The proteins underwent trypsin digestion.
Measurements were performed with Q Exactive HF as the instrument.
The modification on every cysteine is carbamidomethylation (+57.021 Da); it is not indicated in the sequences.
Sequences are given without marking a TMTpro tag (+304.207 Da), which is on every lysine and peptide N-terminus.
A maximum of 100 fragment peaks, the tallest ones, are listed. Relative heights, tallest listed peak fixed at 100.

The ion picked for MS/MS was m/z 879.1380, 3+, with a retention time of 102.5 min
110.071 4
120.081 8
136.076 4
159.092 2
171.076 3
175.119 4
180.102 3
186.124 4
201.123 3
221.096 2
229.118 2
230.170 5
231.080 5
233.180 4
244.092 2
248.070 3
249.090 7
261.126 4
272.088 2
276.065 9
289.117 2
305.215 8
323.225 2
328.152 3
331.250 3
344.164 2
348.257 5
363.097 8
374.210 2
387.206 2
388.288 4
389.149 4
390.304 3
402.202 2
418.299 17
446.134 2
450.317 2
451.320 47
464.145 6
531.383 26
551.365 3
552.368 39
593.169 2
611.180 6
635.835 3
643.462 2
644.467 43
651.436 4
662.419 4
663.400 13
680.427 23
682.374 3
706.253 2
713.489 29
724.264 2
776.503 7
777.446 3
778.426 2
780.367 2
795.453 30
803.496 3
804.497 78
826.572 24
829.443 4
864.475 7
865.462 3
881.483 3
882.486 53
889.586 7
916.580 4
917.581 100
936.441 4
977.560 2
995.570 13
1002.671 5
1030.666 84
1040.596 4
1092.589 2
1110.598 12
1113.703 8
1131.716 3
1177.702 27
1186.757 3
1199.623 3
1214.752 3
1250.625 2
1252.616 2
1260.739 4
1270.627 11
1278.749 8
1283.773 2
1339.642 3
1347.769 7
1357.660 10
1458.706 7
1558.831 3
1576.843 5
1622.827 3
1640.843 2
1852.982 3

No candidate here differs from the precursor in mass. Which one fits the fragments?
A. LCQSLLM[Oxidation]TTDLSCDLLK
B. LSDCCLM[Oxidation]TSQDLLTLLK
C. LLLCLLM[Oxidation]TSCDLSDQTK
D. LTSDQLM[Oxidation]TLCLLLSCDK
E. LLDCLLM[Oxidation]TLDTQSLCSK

Option C: LLLCLLM[Oxidation]TSCDLSDQTK.

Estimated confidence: 99%
Fragment annotation: 451.32 [y1], 552.37 [y2], 680.43 [y3], 795.45 [y4], 882.49 [y5], 995.57 [y6], 1110.60 [y7], 1270.63 [y8], 1357.66 [y9], 1458.71 [y10], 418.30 [b1], 531.38 [b2], 644.47 [b3], 804.50 [b4], 917.58 [b5], 1030.67 [b6], 1177.70 [b7], 1278.75 [b8], 1640.84 [b11], 662.42 [y3-18], 663.40 [y3-17], 777.45 [y4-18], 778.43 [y4-17], 864.48 [y5-18], 865.46 [y5-17], 977.56 [y6-18], 1092.59 [y7-18], 1252.62 [y8-18], 1339.64 [y9-18], 1113.70 [b7-64], 1214.75 [b8-64], 1260.74 [b8-18], 1347.77 [b9-18], 1576.84 [b11-64], 1622.83 [b11-18], 390.30 [a1], 776.50 [a4], 889.59 [a5], 1002.67 [a6], 201.12 [internal-LS], 221.10 [internal-M[Oxidation]T-28], 229.12 [internal-DL], 231.08 [internal-M[Oxidation]T-18], 244.09 [internal-DQ], 248.07 [internal-SC], 249.09 [internal-M[Oxidation]T], 261.13 [internal-LM[Oxidation]], 276.07 [internal-CD], 363.10 [internal-SCD], 374.21 [internal-LLM[Oxidation]], 387.21 [internal-LLC], 389.15 [internal-CDL], 464.15 [internal-TSCD], 305.22 [tag ion]